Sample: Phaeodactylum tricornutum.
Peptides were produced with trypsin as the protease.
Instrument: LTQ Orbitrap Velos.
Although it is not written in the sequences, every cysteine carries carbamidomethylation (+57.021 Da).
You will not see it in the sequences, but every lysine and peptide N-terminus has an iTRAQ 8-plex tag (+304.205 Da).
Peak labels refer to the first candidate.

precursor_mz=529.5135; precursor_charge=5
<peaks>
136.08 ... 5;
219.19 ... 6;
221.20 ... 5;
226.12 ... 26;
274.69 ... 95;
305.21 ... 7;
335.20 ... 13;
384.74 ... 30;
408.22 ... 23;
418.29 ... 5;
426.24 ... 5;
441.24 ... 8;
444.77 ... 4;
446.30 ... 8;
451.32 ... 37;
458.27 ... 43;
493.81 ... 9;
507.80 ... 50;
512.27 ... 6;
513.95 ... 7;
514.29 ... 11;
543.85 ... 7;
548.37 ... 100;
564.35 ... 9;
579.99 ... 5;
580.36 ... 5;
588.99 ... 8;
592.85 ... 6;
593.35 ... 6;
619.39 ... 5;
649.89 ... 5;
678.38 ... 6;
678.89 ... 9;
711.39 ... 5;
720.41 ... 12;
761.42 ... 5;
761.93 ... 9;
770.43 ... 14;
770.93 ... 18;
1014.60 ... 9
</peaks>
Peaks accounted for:
y1 +K: 451.32
y2 +P: 548.37
y2^2: 274.69
y7^2: 543.85
b1 +L: 418.29
b3^2 +HN: 335.20
b4^2 +V: 384.74
b5^2 +F: 458.27
b6 +V: 1014.60
b6^2: 507.80
b7^2 +I: 564.35
b8^2 +G: 592.85
b9^2 +N: 649.89
b10^2 +G: 678.38
b11-NH3^2: 720.41
b12-H2O^2: 770.43
b12-NH3^2: 770.93
PQ internal: 226.12
PQIS internal: 426.24
b8^2 iso1: 593.35
Best hit: LHNVFVIGNGTTPQISLPK
Certainty: very strong, 99%
Mods: only the fixed ones
Monoisotopic mass: 2642.5369 Da
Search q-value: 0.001
Protein's organism: Phaeodactylum tricornutum